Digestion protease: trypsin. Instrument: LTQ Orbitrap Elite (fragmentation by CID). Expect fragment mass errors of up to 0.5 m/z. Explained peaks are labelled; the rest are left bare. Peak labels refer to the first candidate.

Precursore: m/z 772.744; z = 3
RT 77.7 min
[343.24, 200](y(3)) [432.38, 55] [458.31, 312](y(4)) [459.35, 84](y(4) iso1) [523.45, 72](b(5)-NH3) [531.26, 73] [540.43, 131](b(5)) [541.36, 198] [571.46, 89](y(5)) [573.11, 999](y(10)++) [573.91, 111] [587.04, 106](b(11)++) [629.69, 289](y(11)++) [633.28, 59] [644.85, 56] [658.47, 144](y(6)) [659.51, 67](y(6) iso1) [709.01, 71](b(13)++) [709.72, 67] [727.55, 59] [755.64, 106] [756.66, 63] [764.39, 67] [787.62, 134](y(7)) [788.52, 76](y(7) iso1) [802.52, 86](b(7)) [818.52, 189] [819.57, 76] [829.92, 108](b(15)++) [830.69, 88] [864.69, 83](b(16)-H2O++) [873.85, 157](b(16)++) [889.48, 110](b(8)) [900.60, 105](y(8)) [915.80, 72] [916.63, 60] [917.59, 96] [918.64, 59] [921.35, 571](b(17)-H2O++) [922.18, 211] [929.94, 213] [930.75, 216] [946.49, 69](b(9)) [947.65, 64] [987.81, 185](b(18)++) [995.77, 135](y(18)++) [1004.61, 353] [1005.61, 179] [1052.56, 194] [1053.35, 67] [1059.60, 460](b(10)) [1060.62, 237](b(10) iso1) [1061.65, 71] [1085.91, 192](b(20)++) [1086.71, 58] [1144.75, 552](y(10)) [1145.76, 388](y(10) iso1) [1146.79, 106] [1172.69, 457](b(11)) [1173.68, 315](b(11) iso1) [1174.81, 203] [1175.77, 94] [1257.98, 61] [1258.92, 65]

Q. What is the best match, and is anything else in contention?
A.
* NVLNVDM(+15.99)SGILPFLESIDPVK (confidence 0.99)

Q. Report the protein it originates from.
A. P-type Ca(2+) transporter (BN1095_260025, A0A069A961), residues 290 to 310; the same sequence is also encoded elsewhere (other genes: 3).